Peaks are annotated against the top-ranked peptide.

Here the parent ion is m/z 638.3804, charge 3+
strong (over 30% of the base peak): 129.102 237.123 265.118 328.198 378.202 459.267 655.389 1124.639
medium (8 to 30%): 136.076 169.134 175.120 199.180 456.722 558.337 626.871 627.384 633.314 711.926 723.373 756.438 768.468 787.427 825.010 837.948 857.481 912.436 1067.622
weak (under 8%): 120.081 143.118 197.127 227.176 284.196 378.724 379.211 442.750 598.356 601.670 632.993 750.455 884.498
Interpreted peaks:
* 136.076 = imm(Y)
* 169.134 = internal-PV-CO
* 175.120 = y1
* 197.127 = internal-PV
* 199.180 = internal-LI-CO
* 227.176 = internal-LI
* 237.123 = a2
* 265.118 = b2
* 284.196 = internal-LIG
* 328.198 = y7²⁺
* 378.202 = b3
* 378.724 = y8²⁺
* 459.267 = y5
* 558.337 = y6
* 626.871 = y13²⁺
* 655.389 = y7
* 711.926 = y15²⁺
* 756.438 = y8
* 768.468 = y16²⁺
* 825.010 = y17²⁺
* 857.481 = y9
* 1067.622 = y11
* 1124.639 = y12
Likeliest peptide: TYLIGIKGPLTTPVGGGIR 99%
PTMs: none | Elemental formula: C88H149N23O24 | Theoretical neutral mass: 1912.1146 Da | Precursor mass error: +2.5 ppm | Share of listed intensity explained: 75% | Bonds covered: 12 of 18 | Protein's organism: Akkermansia muciniphila

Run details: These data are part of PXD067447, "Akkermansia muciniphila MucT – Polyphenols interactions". Sample organism: Akkermansia muciniphila ATCC BAA-835. Sample conditions: strain: MucT (ATCC BAA-835); material: cells; medium: basal medium; treatment: vehicle control; time: 12 h. Peptides were produced with trypsin as the protease. Measured on Orbitrap Exploris 480 (HCD).